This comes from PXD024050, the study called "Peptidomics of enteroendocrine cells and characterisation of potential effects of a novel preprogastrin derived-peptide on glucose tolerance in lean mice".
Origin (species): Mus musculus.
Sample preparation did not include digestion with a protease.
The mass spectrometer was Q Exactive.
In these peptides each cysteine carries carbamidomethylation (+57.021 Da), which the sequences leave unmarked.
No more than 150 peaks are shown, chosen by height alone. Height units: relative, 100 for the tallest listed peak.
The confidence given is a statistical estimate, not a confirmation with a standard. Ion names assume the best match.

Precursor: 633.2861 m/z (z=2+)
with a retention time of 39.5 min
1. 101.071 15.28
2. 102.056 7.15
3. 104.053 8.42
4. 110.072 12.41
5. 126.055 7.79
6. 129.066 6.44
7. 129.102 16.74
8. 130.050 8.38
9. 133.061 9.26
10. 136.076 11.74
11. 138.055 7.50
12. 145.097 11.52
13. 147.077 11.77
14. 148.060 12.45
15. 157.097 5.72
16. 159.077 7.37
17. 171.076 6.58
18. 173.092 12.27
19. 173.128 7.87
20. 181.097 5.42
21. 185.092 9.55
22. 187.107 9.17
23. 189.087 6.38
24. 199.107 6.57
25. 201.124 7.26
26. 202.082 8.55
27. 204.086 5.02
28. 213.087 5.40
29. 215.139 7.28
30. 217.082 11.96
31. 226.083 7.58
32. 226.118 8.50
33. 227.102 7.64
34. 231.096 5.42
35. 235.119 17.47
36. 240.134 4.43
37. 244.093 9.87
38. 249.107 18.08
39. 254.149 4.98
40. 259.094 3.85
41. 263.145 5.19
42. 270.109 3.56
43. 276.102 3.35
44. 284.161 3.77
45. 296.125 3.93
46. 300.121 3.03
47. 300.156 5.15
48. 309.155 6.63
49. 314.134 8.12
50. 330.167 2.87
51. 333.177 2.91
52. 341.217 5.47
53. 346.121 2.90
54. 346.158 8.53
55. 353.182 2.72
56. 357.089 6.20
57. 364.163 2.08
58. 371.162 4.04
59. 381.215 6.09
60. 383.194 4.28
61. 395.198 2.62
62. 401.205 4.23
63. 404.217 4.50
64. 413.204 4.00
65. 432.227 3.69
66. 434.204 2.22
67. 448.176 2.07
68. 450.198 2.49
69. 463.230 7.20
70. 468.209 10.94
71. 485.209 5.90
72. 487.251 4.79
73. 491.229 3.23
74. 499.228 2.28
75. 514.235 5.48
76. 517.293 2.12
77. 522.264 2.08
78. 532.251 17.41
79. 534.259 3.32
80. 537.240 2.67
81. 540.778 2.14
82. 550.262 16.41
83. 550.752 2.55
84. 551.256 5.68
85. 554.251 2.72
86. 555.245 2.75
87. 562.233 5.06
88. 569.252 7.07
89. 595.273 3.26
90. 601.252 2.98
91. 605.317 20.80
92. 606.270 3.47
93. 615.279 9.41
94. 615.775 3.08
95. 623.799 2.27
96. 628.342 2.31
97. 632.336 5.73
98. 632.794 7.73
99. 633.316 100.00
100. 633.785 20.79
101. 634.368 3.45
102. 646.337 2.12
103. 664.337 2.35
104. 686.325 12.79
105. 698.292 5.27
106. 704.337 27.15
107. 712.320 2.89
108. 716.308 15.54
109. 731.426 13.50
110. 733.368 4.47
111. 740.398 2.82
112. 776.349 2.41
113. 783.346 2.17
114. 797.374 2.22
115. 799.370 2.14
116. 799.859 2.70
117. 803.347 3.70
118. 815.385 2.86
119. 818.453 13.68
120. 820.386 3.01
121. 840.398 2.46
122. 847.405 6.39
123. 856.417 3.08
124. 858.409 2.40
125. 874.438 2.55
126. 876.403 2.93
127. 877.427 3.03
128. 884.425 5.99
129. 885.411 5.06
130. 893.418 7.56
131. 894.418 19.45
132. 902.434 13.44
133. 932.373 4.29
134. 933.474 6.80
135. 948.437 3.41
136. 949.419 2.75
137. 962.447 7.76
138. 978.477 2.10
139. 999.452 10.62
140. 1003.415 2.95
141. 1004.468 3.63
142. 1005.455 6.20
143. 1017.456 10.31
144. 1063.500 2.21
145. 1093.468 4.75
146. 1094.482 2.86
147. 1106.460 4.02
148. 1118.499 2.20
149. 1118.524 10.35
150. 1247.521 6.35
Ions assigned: 102.056 = Imm-E, 110.072 = Imm-H, 130.050 = y1-H2O, 148.060 = y1, 231.096 = y2-H2O, 235.119 = b2, 249.107 = y2, 284.161 = int(VSP), 296.125 = int(PTD-H2O), 314.134 = int(PTD), 346.121 = y3-H2O, 353.182 = int(PGPT), 364.163 = b3, 401.205 = b8++, 413.204 = int(PEVS), 463.230 = b4, 468.209 = int(PGPTD), 522.264 = a5, 532.251 = b5-H2O, 550.262 = b5, 550.752 = b11-H2O++, 562.233 = y5, 569.252 = int(PGPTDT), 601.252 = y6-H2O, 686.325 = b7-H2O, 698.292 = y7-H2O, 704.337 = b7, 716.308 = y7, 803.347 = y8, 874.438 = a9, 884.425 = b9-H2O, 902.434 = b9, 999.452 = b10-H2O, 1017.456 = b10, 1118.524 = b11
Potential peptides:
1. HPEVSPGPTDTE 0.99
Modified residues: none; Formula: C53H80N14O22; Calculated monoisotopic mass: 1264.5572 Da; Matched intensity: 28%; Backbone bonds with an ion: 9 of 11; Source protein: Carbamoyl-phosphate synthase [ammonia], mitochondrial (Cps1, Q8C196); Organism: Mus musculus; Order taken from the database: H1-P2, P6-G7